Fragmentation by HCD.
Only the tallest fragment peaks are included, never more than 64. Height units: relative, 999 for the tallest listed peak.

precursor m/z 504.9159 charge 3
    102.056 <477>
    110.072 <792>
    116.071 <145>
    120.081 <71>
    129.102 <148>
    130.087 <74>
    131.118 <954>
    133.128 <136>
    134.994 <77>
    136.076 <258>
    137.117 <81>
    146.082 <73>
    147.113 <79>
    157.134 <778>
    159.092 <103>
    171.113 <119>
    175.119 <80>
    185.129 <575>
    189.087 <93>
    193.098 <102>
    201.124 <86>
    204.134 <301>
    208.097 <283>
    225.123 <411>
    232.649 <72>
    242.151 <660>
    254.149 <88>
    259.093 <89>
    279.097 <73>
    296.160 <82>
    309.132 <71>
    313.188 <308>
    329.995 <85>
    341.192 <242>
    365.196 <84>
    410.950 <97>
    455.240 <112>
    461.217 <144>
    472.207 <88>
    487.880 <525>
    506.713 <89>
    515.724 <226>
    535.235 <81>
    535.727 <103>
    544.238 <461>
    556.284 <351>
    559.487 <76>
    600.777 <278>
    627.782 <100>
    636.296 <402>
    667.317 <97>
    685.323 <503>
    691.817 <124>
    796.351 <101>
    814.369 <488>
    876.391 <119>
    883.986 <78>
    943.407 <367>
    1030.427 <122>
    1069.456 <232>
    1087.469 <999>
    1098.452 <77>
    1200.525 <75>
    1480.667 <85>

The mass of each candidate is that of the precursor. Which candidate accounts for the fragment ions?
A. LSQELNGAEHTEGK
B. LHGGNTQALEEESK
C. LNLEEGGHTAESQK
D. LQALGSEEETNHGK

It is D, LQALGSEEETNHGK. Matched fragment ions of the b and y series: 3 for A, 2 for B, 1 for C and 17 for D.

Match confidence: 99%
Peak labels: 102.056 [immonium E], 110.072 [immonium H], 129.102 [y1-H2O], 130.087 [y1-NH3], 147.113 [y1], 157.134 [internal AL-CO], 171.113 [internal LG], 185.129 [internal AL], 204.134 [y2], 225.123 [b2-NH3], 242.151 [b2], 259.093 [internal EE], 296.160 [b3-NH3], 309.132 [internal NHG], 313.188 [b3], 341.192 [y3], 455.240 [y4], 472.207 [y8(2+)], 506.713 [y9-H2O(2+)], 515.724 [y9(2+)], 535.235 [y10-H2O(2+)], 535.727 [y10-NH3(2+)], 544.238 [y10(2+)], 556.284 [y5], 600.777 [y11(2+)], 627.782 [y12-NH3(2+)], 636.296 [y12(2+)], 667.317 [y6-H2O], 685.323 [y6], 691.817 [y13-NH3(2+)], 796.351 [y7-H2O], 814.369 [y7], 943.407 [y8], 1030.427 [y9], 1069.456 [y10-H2O], 1087.469 [y10]